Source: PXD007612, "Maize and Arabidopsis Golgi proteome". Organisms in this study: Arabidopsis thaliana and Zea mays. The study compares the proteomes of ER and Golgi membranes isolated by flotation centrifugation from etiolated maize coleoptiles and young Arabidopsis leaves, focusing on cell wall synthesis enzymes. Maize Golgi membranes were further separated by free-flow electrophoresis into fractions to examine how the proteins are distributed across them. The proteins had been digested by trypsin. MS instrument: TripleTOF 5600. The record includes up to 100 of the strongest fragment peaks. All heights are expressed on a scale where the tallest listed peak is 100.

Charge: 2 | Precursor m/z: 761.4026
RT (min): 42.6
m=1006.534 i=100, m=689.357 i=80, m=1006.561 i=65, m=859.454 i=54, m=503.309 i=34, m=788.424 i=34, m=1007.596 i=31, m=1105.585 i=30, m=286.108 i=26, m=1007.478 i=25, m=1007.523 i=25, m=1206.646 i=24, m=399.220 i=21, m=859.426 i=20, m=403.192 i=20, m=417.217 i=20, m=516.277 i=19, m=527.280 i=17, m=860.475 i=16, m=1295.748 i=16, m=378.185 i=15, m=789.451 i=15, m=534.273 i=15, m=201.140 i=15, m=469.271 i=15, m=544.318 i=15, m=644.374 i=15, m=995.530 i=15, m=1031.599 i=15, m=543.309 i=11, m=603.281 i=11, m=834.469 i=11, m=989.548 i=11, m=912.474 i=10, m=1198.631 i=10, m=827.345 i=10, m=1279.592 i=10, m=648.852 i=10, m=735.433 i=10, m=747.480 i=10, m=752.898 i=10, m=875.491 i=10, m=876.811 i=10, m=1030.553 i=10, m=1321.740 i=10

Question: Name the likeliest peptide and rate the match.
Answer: LSDTVFAVGEQLSR
Estimated confidence: 0.99

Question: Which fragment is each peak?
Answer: y4 at 503.309; b5 at 516.277; y10-H2O^2 at 544.318; y6 at 689.357; precursor-NH3^2 at 752.898; y7 at 788.424; y8 at 859.454; y9 at 1006.534; y9 isotope at 1007.523; y10 at 1105.585; y11 at 1206.646

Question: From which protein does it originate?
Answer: Hexosyltransferase (LOC100383811, K7VCZ8, Zea mays), residues 147 to 160 (not unique: other genes encoding it, 1).

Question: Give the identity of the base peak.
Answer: Ion: y9. m/z: 1006.534. Corresponds to the last 9 residues (FAVGEQLSR), charge 1+.

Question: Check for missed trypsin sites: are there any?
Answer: Missed cleavages: none.